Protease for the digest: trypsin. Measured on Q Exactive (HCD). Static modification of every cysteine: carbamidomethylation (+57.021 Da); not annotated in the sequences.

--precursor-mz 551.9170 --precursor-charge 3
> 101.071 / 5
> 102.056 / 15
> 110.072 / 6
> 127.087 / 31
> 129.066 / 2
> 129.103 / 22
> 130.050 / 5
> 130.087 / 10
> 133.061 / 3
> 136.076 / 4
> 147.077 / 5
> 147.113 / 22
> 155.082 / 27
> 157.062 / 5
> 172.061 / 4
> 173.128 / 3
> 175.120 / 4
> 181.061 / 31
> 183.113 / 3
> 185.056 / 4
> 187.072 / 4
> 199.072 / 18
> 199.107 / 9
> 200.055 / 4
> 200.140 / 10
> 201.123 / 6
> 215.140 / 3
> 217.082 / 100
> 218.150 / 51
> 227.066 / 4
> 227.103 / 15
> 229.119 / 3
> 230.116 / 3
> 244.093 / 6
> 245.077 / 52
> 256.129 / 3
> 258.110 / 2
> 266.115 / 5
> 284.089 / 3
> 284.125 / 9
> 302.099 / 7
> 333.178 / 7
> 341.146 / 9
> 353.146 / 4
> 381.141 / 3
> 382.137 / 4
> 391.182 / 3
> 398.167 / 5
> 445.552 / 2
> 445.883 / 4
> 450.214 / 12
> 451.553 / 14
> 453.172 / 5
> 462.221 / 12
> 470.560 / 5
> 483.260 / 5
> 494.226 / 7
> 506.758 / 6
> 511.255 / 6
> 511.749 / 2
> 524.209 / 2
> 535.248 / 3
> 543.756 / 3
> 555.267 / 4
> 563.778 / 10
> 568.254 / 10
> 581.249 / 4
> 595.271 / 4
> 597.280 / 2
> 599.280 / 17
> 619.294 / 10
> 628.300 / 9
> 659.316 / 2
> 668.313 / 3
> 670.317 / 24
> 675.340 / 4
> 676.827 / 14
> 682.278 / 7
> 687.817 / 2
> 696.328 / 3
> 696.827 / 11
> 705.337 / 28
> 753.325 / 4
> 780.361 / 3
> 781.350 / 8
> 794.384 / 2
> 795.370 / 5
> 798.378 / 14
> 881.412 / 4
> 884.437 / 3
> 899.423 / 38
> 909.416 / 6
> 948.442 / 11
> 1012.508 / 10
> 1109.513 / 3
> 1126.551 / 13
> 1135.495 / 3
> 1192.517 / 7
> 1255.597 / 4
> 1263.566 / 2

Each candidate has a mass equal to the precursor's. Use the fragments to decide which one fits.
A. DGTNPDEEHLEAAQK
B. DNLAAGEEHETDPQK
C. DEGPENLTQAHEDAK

The answer is C. b and y ions matched to peaks: 1 for A, 1 for B and 20 for C.

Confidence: 0.99
Peak labels:
m/z 217.082: a2
m/z 245.077: b2
m/z 218.150: y2
m/z 899.423: y8
m/z 127.087: int. GP-CO
m/z 705.337: y13²⁺
m/z 155.082: int. GP
m/z 670.317: y6
m/z 129.103: y1-H2O
m/z 147.113: y1
m/z 599.280: y5
m/z 102.056: imm. E
m/z 227.103: int. PE
m/z 451.553: y12³⁺
m/z 798.378: y7
m/z 676.827: y12²⁺
m/z 1126.551: y10
m/z 462.221: y4
m/z 450.214: y8²⁺
m/z 696.827: y13-NH3²⁺
m/z 563.778: y10²⁺
m/z 619.294: y11-H2O²⁺
m/z 200.140: y2-H2O
m/z 130.087: y1-NH3
m/z 1012.508: y9
m/z 199.107: int. PE-CO
m/z 341.146: int. PEN
m/z 628.300: y11²⁺
m/z 284.125: int. EGP
m/z 781.350: y7-NH3
m/z 333.178: y3
m/z 302.099: b3
m/z 1192.517: b11
m/z 110.072: imm. H
m/z 201.123: y2-NH3
m/z 506.758: y9²⁺
m/z 244.093: int. EN
m/z 453.172: int. AHED
m/z 398.167: int. GPEN
m/z 266.115: int. EGP-H2O
m/z 470.560: y13³⁺
m/z 101.071: imm. Q
m/z 187.072: int. EG
m/z 382.137: int. HED
m/z 227.066: b2-H2O
m/z 1255.597: y11
m/z 555.267: y10-NH3²⁺
m/z 881.412: y8-H2O
m/z 391.182: y7-NH3²⁺
m/z 696.328: y13-H2O²⁺
m/z 780.361: y7-H2O
m/z 668.313: y12-NH3²⁺
m/z 381.141: b4-H2O
m/z 215.140: int. LT
m/z 284.089: b3-H2O
m/z 230.116: int. TQ